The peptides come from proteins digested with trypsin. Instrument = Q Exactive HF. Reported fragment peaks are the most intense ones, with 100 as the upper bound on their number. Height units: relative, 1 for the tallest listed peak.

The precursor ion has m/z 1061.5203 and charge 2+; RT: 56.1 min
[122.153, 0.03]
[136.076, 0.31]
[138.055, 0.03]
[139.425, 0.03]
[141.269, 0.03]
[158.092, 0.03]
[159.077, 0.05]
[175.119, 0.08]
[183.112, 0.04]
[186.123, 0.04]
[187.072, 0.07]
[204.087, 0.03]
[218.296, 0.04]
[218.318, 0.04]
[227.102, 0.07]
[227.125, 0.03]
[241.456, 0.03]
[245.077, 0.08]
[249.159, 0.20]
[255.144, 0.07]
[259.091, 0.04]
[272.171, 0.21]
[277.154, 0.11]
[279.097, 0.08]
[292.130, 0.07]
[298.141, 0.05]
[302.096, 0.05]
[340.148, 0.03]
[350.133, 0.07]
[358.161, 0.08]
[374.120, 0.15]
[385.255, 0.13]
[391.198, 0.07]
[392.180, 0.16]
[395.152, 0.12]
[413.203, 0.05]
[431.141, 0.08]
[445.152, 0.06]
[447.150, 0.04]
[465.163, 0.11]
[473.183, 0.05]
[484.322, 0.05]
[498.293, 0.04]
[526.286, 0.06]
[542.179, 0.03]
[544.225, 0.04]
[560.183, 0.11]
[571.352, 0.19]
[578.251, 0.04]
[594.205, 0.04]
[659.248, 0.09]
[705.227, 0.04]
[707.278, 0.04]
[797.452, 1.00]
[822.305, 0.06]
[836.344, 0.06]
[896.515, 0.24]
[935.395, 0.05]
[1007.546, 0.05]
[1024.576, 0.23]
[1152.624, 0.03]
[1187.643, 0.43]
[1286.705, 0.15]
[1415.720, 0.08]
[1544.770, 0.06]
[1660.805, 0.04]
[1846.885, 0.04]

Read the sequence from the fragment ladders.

From precursor m/z 1061.5203 and charge 2+, the neutral mass comes to 2121.026 Da.

Take water plus a proton (19.018) as the start and read the y series from the C-terminus:
y1 175.119: +156.101 = R
y2 272.171: +97.052 = P
y3 385.255: +113.084 = L/I
y4 484.322: +99.067 = V
y5 571.352: +87.030 = S
y7 797.452: +226.100 = possibly E + P (order not shown)
y8 896.515: +99.063 = V
y9 1024.576: +128.061 = Q
y10 1187.643: +163.067 = Y
y11 1286.705: +99.062 = V
How far from the last y ion to MH+? 835.33 = a stretch of undetermined residues

Reading the b ions from the N-terminus, with a proton (1.007) as the start:
b2 277.154: +276.147 = possibly L/I + Y (order not shown)
b3 392.180: +115.026 = D
b? 578.251: +186.071 = possibly W, or A + D, or E + G (order not shown)
b? 707.278: +129.027 = E
b? 935.395: +228.117 = possibly D + L/I, or E + V (order not shown)

The complement of y 1286.705 lies 129.06 from b 707.278: E

Result: (276.147 Da)D(186.071 Da)EEVYQV(226.100 Da)SVLPR, incomplete where a mass is shown. Leu and Ile weigh the same, so both are written L.

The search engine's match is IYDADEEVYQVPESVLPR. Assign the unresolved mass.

276.147 Da is IY, whose residues add up to 276.147.
186.071 Da is AD, whose residues add up to 186.064.
226.100 Da is PE, whose residues add up to 226.095.
Its calculated mass is 2121.027 Da, and the precursor gives 2121.026.

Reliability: 99%
Fragment ions:
- 797.45: y7
- 1187.64: y10
- 136.08: imm Y
- 896.52: y8
- 1024.58: y9
- 272.17: y2
- 249.16: a2
- 571.35: y5
- 392.18: b3
- 374.12: int(DEE)
- 1286.71: y11
- 385.26: y3
- 465.16: int(YDAD)
- 277.15: b2
- 431.14: int(DADE)
- 175.12: y1
- 245.08: int(DE)
- 358.16: int(EEV)
- 279.10: int(YD)
- 350.13: int(YDA)
- 292.13: int(YQ)
- 391.20: int(VYQ)
- 227.10: int(PE)
- 187.07: int(DA)
- 255.14: y2-NH3
- 526.29: int(PESVL)
- 445.15: int(ADEE)
- 413.20: int(VPES)
- 302.10: int(DAD)
- 484.32: y4
- 473.18: int(DEEV)
- 935.40: b8
- 1007.55: y9-NH3
- 159.08: int(DA-CO)
- 707.28: b6
- 259.09: int(EE)
- 578.25: b5
- 158.09: y1-NH3
- 340.15: int(EEV-H2O)